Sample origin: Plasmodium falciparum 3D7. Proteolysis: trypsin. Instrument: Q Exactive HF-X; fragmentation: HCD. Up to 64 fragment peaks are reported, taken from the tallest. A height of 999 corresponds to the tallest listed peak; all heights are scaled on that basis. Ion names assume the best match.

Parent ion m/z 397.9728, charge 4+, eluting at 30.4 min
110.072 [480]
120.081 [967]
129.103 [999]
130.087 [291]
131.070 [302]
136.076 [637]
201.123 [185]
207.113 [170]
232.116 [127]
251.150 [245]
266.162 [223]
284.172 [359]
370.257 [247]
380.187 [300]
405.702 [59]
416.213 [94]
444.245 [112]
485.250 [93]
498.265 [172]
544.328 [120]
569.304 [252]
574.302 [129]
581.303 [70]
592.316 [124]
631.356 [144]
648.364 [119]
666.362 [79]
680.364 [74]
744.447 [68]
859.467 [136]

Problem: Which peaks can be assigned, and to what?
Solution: {"H immonium": 110.072, "F immonium": 120.081, "y1-H2O": 129.103, "y1-NH3": 130.087, "y2-H2O": 266.162, "y2": 284.172, "b4": 416.213, "internal EVSK": 444.245, "internal SFLH": 485.250, "y4": 544.328, "y5": 631.356, "y12^2": 680.364, "y6": 744.447, "y7": 859.467}

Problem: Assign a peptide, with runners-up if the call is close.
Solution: KTGEVSKDISFLHK - secure, 99%

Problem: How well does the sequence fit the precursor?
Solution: Since the calculated m/z is 397.9728, the error works out to 0.0 ppm.

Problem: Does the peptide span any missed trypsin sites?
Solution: The enzyme failed to cut after K1 and K7, giving a count of 2.

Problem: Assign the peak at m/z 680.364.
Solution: m/z 680.364: y12^2, the last 12 residues (GEVSKDISFLHK), charge 2+.

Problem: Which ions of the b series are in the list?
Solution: b4.